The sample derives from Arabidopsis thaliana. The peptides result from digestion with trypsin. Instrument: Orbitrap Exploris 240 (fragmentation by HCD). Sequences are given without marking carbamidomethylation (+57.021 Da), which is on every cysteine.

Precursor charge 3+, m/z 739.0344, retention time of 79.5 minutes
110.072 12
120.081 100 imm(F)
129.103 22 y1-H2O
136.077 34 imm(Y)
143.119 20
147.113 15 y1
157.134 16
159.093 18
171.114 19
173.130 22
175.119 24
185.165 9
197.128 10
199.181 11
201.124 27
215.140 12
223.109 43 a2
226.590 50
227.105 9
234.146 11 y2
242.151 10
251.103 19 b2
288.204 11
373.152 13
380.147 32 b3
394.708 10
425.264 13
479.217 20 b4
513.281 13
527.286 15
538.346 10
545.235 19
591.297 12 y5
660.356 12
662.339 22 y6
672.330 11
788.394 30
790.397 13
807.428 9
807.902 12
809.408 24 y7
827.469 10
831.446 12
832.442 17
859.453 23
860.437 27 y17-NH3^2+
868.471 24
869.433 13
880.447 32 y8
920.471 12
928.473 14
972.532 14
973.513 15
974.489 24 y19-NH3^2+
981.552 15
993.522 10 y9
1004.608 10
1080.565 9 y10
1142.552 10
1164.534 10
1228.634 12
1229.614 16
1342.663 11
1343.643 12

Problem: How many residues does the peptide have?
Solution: The peptide is 21 residues long.

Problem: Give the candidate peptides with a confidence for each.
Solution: SYEVLATDAANSLAFALQ[Deamidated]DSK (95%)

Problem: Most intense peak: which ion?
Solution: Peak m/z 120.081 -> imm(F): the immonium ion of phenylalanine.

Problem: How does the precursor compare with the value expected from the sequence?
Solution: +5.5 ppm, based on a calculated m/z of 739.0303.

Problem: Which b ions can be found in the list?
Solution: b2, b3 and b4.